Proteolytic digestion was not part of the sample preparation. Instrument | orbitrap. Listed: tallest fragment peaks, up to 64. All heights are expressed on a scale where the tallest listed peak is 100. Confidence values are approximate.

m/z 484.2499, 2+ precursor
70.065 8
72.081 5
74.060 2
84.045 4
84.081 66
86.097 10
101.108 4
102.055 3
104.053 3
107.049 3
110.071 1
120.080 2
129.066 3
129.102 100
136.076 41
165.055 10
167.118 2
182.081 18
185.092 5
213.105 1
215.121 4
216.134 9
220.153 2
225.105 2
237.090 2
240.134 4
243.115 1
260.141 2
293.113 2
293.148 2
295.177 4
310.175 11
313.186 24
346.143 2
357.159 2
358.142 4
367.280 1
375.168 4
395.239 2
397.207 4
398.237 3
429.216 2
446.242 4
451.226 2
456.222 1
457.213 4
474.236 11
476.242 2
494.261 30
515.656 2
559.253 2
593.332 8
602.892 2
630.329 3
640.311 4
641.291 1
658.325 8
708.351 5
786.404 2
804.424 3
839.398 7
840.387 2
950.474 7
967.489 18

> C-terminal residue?
That is tyrosine (Y).

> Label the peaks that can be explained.
182.081 (y1 +Y); 310.175 (y2 +K); 397.207 (y3 +S); 494.261 (y4 +P); 593.332 (y5 +V); 708.351 (y6 +D); 839.398 (y7 +M); 260.141 (b2 +KM); 375.168 (b3 +D); 474.236 (b4 +V); 658.325 (b6 +PS); 786.404 (b7 +K); 293.148 (y2-NH3); 476.242 (y4-H2O); 243.115 (b2-NH3); 357.159 (b3-H2O); 358.142 (b3-NH3); 456.222 (b4-H2O); 457.213 (b4-NH3); 640.311 (b6-H2O); 641.291 (b6-NH3); 101.108 (a1); 446.242 (a4); 630.329 (a6); 967.489 (prec); 295.177 (internal-PSK-H2O); 313.186 (internal-PSK); 346.143 (internal-MDV); 70.065 (imm P); 72.081 (imm V); 84.081 (imm K-NH3); 104.053 (imm M); 136.076 (imm Y)

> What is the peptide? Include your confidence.
KMDVPSKY - 99%

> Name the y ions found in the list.
y1, y2, y3, y4, y5, y6 and y7.